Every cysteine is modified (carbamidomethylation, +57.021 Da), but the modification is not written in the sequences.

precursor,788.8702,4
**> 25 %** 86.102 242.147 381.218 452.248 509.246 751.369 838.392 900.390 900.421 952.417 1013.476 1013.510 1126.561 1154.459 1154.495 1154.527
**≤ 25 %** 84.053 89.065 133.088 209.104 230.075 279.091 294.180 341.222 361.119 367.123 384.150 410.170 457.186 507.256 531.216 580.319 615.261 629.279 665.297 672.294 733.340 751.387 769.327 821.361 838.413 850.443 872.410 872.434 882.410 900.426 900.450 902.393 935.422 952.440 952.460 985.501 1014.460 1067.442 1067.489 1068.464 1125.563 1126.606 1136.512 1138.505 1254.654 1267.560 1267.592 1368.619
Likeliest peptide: AHSNVYDLLLQVMDNATLSDNSGNQASFK
Estimated confidence: confident
Also possible: none
Modified residues: none; Formula: C134H210N38O48S; Calculated mass: 3151.4880 Da; Precursor error: -11.5 ppm; Bond coverage: 18 of 28; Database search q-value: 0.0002; Protein: Chaperone protein ClpB (BIZ48_02615, A0A1Q9JAK5); Location: 557-585; Residues the ladder does not order: A1-H2, S3-V5, Y6-L8, M13-A16, G23-N24, F28-K29
Fragment assignments: [(900.421, "b8"), (1013.510, "b9"), (900.390, "y17++"), (1154.495, "y11"), (509.246, "b5"), (452.248, "y4"), (751.369, "y7"), (381.218, "y3"), (1067.489, "y10"), (1368.619, "y13"), (1267.592, "y12"), (209.104, "b2"), (1254.654, "b11"), (838.413, "y8"), (1126.606, "b10"), (230.075, "int. DN"), (769.327, "b7-H2O"), (882.410, "b8-H2O"), (1136.512, "y11-H2O"), (952.440, "y9"), (507.256, "b9++"), (580.319, "y5"), (935.422, "y9-NH3"), (361.119, "int. MDN"), (294.180, "y2")]

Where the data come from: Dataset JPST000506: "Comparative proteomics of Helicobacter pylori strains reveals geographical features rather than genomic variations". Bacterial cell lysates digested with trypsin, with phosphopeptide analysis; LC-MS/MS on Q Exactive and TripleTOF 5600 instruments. The proteins had been digested by trypsin.